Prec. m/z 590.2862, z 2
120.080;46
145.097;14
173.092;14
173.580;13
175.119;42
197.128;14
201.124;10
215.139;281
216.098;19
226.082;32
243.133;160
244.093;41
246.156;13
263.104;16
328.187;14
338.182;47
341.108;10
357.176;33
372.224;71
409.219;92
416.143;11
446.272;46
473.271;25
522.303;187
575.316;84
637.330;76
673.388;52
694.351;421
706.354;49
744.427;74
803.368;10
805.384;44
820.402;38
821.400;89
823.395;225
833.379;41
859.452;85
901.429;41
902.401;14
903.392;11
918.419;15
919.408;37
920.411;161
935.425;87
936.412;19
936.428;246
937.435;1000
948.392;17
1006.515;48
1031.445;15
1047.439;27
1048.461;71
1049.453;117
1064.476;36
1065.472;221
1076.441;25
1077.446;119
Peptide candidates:
1. LENEGDLAYR [0.99]
Chemical formula: C50H78N14O19; Calculated mass: 1178.5568 Da; Mass error: +0.9 ppm; Explained intensity: 63%; Bond coverage: 8 of 9; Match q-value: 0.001
Fragment ions: y1 = 175.119, a2 = 215.139, int. EN-CO = 216.098, int. EN-H2O = 226.082, b2 = 243.133, int. EN = 244.093, y2 = 338.182, b3 = 357.176, y3 = 409.219, int. NEGD = 416.143, y4 = 522.303, y5 = 637.330, y6 = 694.351, y7-H2O = 805.384, y7 = 823.395, y8-NH3 = 920.411, y8 = 937.435, y9-H2O = 1048.461, y9-NH3 = 1049.453

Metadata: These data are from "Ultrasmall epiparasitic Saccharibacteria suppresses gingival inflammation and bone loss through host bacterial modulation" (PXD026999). The sample originates from Schaalia odontolytica. Experimental condition: material: cell wall; medium: brain heart infusion (BHI) broth; time: 24 h growth; extract: mutanolysin-released cell wall proteins. Digestion protease: trypsin. Mass spectrometer: Orbitrap Fusion.